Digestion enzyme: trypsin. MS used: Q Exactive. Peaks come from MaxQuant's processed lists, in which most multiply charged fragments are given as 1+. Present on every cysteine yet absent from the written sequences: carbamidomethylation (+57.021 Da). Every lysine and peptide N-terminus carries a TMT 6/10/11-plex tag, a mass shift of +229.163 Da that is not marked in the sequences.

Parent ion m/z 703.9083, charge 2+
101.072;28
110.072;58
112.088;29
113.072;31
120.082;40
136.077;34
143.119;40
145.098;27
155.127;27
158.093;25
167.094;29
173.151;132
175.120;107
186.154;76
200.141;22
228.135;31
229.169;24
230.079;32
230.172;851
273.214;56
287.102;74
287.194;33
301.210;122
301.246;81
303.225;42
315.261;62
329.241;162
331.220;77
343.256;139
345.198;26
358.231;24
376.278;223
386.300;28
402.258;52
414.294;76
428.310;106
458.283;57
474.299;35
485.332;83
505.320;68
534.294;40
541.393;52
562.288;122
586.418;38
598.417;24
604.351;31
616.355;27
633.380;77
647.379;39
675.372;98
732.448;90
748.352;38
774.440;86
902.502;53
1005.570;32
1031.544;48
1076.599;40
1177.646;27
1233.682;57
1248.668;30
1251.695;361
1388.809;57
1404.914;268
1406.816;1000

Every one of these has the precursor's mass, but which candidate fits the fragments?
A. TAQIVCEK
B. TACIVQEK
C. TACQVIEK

The answer is B.

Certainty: near certain, 99%
Identified fragments:
1406.816	precursor
230.172	whole tag
376.278	y1
562.288	b3
675.372	b4
732.448	y4
774.440	b5
331.220	b1
633.380	y3
505.320	y2
902.502	b6
402.258	b2
1031.544	b7
303.225	a1
534.294	a3
1076.599	y7
647.379	a4
1005.570	y6
101.072	Q immonium
616.355	y3-NH3